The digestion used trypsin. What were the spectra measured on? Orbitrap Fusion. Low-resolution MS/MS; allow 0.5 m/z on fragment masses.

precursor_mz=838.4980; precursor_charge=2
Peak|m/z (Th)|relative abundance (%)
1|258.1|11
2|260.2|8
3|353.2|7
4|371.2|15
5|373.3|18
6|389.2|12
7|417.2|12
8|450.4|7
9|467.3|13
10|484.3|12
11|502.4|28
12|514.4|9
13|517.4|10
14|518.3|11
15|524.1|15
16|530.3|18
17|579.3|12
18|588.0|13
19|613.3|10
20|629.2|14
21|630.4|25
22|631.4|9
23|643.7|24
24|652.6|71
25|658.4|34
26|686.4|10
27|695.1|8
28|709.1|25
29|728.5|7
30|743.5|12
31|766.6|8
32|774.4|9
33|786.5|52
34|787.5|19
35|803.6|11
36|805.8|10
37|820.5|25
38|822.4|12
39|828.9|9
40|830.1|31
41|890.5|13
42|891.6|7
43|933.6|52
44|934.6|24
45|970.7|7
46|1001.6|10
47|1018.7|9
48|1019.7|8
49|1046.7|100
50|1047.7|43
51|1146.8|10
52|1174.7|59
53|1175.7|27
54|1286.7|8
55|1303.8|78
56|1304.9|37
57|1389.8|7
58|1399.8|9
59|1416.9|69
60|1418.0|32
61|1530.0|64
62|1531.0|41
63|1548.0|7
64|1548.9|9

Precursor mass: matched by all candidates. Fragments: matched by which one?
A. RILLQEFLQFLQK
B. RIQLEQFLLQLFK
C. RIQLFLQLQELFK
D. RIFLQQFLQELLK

Option D. A count of matched b and y ions gives 3 for A, 3 for B, 5 for C and 23 for D.

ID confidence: high, 99%
Peak annotations: 260.2: y2 | 373.3: y3 | 502.4: y4 | 630.4: y5 | 743.5: y6 | 890.5: y7 | 1018.7: y8 | 1146.8: y9 | 417.2: b3 | 530.3: b4 | 658.4: b5 | 786.5: b6 | 933.6: b7 | 1046.7: b8 | 524.1: b8(2+) | 1174.7: b9 | 588.0: b9(2+) | 1303.8: b10 | 652.6: b10(2+) | 1416.9: b11 | 709.1: b11(2+) | 1530.0: b12 | 484.3: y4-H2O | 1001.6: y8-NH3 | 1389.8: y11-NH3 | 695.1: y11-H2O(2+) | 1286.7: b10-NH3 | 1399.8: b11-NH3 | 631.4: y5+i | 787.5: b6+i | 891.6: y7+i | 934.6: b7+i | 1047.7: b8+i | 1175.7: b9+i | 1304.9: b10+i | 1418.0: b11+i | 1531.0: b12+i